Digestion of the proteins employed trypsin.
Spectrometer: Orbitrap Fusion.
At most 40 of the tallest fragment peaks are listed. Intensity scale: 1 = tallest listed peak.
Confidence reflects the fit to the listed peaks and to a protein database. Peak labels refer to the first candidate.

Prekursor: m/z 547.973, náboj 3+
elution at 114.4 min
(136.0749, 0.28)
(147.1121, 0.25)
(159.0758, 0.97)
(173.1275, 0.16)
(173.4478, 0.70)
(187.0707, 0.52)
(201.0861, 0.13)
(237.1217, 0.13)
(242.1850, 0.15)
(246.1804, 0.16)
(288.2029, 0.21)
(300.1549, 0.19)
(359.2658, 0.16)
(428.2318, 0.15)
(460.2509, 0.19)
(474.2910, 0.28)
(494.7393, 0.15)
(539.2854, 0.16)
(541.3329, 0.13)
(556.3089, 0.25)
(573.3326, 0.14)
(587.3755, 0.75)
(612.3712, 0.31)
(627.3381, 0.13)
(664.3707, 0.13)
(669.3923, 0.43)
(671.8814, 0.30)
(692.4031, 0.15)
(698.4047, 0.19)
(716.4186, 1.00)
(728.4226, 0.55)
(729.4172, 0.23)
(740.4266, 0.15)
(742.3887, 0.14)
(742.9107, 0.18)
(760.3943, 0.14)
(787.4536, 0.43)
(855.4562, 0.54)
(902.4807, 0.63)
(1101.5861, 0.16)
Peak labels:
mz,ion
147.11,y1 +K
246.18,y2 +V
359.27,y3 +L
474.29,y4 +D
587.38,y5 +L
716.42,y6 +E
787.45,y7 +A
902.48,y8 +D
1101.59,y10 +AQ
671.88,y12++ +KL
728.42,y13++ +L
187.07,b2 +DA
300.15,b3 +L
541.33,b5 +KL
612.37,b6 +A
740.43,b7 +Q
855.46,b8 +D
428.23,b8++
698.40,y6-H2O
159.08,a2
201.09,int(AE)
242.19,int(LK)
First choice: DALKLAQDAELDLVK [99%]
Modifications: none
Backbone bonds with an ion: 12 of 14
Neutral mass: 1640.897 Da